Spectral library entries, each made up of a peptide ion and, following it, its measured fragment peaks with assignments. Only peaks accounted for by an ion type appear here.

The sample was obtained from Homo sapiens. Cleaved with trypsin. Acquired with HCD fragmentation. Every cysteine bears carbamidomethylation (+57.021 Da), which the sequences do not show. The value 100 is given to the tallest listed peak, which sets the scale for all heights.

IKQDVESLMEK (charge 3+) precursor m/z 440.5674
102.056; 31 [immonium E] | 104.053; 8 [immonium M] | 129.103; 100 [y1-H2O] | 130.087; 30 [y1-NH3] | 147.113; 43 [y1] | 242.186; 9 [b2] | 243.140; 13 [b4++] | 258.145; 34 [y2-H2O] | 276.156; 28 [y2] | 343.161; 8 [int(QDV)]
372.187; 8 [int(KQD)] | 407.196; 43 [y3] | 471.257; 8 [int(KQDV)] | 485.273; 30 [b4] | 520.281; 16 [y4] | 584.341; 8 [b5] | 603.805; 8 [y10++] | 607.313; 47 [y5] | 718.344; 13 [y6-H2O] | 736.354; 19 [y6]
Chance of being right: 0.99

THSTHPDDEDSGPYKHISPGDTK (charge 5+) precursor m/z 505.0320
102.055; 34 [immonium E] | 110.072; 71 [immonium H] | 129.102; 100 [y1-H2O] | 130.086; 22 [y1-NH3] | 136.076; 84 [immonium Y] | 147.113; 37 [y1] | 230.150; 10 [y2-H2O] | 239.114; 44 [b2] | 248.161; 55 [y2] | 259.133; 8 [y5++]
270.108; 36 [int(PGD)] | 326.145; 16 [b3] | 328.113; 11 [int(PDD)] | 420.207; 8 [y4] | 446.182; 13 [b8++] | 499.256; 8 [y5-H2O] | 510.705; 14 [b9++] | 517.262; 37 [y5] | 536.259; 12 [a5] | 546.242; 8 [b5-H2O]
564.248; 12 [b5] | 568.214; 17 [b10++] | 572.182; 10 [int(PDDED)] | 602.726; 8 [b11-H2O++] | 603.229; 8 [b11-H2O++ isotope] | 604.296; 20 [y6]
Chance of being right: 0.99

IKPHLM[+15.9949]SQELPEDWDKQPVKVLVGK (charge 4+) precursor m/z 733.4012
129.102; 100 [y1-H2O] | 147.113; 10 [y1] | 159.092; 6 [immonium W] | 199.108; 6 [int(PE-CO)] | 204.134; 23 [y2] | 227.103; 6 [int(PE)] | 235.119; 27 [int(PH)] | 242.187; 11 [b2] | 303.203; 18 [y3] | 325.224; 6 [int(PVK)]
342.130; 23 [int(PED)] | 345.141; 7 [int(SQE)] | 416.287; 16 [y4] | 420.292; 6 [y8++] | 440.324; 5 [int(VKVL)] | 476.259; 9 [b8++] | 495.238; 6 [int(PHLM[+15.9949])] | 515.358; 8 [y5] | 528.213; 6 [int(PEDW)] | 540.779; 22 [b9++]
579.987; 12 [y15+++] | 597.325; 6 [b10++] | 636.444; 12 [int(PVKVLV)] | 643.233; 16 [int(PEDWD)] | 643.452; 10 [y6] | 698.921; 6 [y12++] | 699.427; 6 [y12++ isotope] | 756.434; 9 [y13++] | 771.330; 11 [int(PEDWDK)] | 820.955; 6 [y14++]
839.571; 36 [y8] | 869.479; 53 [y15++] | 897.144; 6 [y23+++] | 950.613; 7 [y9-NH3] | 967.635; 5 [y9] | 1080.545; 16 [b9] | 1095.735; 7 [y10] | 1210.764; 7 [y11]
Chance of being right: 0.99

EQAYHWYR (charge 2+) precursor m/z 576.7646
102.056; 29 [a1] | 110.072; 100 [immonium H] | 136.076; 85 [immonium Y] | 158.093; 10 [y1-NH3] | 175.119; 61 [y1] | 240.098; 63 [b2-H2O] | 241.082; 11 [b2-NH3] | 258.109; 29 [b2] | 311.135; 45 [b3-H2O] | 329.146; 18 [b3]
331.164; 54 [y4++] | 338.183; 47 [y2] | 412.695; 17 [y5++] | 448.214; 15 [y6++] | 503.733; 25 [y7-NH3++] | 524.262; 90 [y3] | 567.759; 66 [precursor-H2O++] | 611.256; 13 [b5-H2O] | 661.321; 95 [y4] | 824.384; 66 [y5]
895.421; 98 [y6]
Chance of being right: 0.99

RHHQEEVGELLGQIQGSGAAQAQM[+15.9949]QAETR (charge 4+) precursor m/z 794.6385
175.119; 10 [y1] | 186.087; 17 [int(GQ)] | 200.103; 14 [int(AQ)] | 258.156; 16 [y2-H2O] | 273.119; 7 [int(QGS)] | 276.166; 24 [y2] | 280.145; 7 [b4++] | 294.167; 14 [b2] | 299.172; 11 [int(LGQ)] | 405.208; 11 [y3]
409.187; 14 [b6++] | 431.198; 8 [y7-H2O++] | 431.226; 9 [b3] | 458.721; 16 [b7++] | 476.247; 19 [y4] | 487.233; 20 [b8++] | 551.753; 100 [b9++] | 559.281; 8 [b4] | 586.294; 8 [y5-H2O] | 587.275; 10 [y5-NH3]
604.304; 26 [y5] | 608.296; 65 [b10++] | 664.840; 23 [b11++] | 687.339; 12 [y6-CH4SO] | 688.331; 8 [b5] | 693.347; 27 [b12++] | 751.337; 26 [y6] | 757.379; 63 [b13++] | 813.920; 21 [b14++] | 817.360; 9 [b6]
877.940; 10 [b15++] | 879.396; 20 [y7] | 886.436; 24 [y8-CH4SO] | 916.426; 12 [b7] | 941.462; 9 [b17-NH3++] | 950.433; 25 [y8] | 978.479; 10 [b18++] | 1013.992; 8 [b19++] | 1014.486; 15 [b19++ isotope] | 1061.455; 9 [y9-NH3]
1078.492; 19 [y9] | 1102.501; 28 [b9] | 1149.525; 14 [y10]
Chance of being right: 0.99